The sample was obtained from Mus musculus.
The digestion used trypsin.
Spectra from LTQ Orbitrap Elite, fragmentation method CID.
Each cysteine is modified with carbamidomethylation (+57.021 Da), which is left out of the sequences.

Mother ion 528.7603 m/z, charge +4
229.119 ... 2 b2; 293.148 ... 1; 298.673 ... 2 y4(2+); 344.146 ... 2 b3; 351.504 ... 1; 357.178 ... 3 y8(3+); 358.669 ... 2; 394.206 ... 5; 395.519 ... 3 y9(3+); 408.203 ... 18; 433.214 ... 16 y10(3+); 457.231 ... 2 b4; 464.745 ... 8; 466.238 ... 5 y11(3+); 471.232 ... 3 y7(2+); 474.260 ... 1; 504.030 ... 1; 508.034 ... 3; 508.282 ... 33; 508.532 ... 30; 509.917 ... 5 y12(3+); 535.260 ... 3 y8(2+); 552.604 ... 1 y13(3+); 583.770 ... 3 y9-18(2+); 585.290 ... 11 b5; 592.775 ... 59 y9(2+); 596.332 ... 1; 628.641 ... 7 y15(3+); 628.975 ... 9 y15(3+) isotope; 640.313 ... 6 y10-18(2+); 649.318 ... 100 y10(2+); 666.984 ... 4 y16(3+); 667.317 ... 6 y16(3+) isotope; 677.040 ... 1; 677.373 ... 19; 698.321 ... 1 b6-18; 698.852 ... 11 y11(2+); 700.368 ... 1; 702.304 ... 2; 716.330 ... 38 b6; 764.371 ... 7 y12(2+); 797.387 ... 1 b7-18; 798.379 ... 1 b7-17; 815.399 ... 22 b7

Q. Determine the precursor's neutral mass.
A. 2111.012 Da, i.e. (m/z − 1.00728) × 4.

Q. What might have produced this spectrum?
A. IDDLQMVLN(deam)QTEDHRQR (0.95)

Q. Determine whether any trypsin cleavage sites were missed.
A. n = 1; after R15.

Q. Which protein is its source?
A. V-type proton ATPase 116 kDa subunit a 1 (Atp6v0a1, Q9Z1G4), residues 272 to 288.

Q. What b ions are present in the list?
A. b2, b3, b4, b5, b6 and b7.